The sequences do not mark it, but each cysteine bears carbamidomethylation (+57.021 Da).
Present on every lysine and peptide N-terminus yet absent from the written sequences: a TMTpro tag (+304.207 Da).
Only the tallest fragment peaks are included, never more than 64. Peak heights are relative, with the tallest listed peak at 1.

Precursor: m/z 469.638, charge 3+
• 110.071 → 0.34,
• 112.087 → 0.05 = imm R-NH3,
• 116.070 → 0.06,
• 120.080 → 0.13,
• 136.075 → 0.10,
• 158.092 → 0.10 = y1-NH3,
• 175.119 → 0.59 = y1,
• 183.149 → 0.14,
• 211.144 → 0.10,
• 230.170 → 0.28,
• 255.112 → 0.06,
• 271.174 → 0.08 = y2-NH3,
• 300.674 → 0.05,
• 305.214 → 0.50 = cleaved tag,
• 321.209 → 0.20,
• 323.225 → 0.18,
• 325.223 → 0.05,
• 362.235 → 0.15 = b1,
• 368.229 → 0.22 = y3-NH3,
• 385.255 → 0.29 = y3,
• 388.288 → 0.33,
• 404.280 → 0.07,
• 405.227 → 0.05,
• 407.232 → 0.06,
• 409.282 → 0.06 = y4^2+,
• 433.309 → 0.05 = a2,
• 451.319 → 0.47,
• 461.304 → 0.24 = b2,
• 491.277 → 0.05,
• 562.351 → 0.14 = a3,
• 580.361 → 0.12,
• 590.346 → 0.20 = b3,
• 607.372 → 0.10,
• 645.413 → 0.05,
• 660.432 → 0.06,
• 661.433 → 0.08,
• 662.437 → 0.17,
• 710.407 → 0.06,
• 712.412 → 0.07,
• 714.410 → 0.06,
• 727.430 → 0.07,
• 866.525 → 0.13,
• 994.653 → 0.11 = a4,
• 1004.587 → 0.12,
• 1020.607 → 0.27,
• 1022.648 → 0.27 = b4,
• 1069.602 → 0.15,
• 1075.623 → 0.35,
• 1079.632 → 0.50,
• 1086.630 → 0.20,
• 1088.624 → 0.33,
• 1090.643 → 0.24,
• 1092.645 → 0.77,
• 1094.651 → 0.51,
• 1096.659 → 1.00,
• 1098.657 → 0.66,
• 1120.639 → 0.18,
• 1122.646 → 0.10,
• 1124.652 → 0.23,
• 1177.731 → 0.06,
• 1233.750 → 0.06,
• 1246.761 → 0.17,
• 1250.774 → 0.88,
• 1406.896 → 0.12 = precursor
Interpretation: GVEKPLR
Match confidence: 98%
Mods: only the fixed ones; Elemental formula: C51[13C]14H113N13[15N]4O16; Calculated mass: 1405.8902 Da; Explained intensity: 23%; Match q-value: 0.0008; Order not shown by the fragments: P5-L6

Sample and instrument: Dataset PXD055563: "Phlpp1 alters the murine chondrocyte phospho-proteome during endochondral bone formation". The origin of the sample is Mus musculus. Experimental condition: material: chondrocytes; extract: total protein (unenriched); fraction: 10. The protease here was trypsin. Spectra from Orbitrap Fusion Lumos.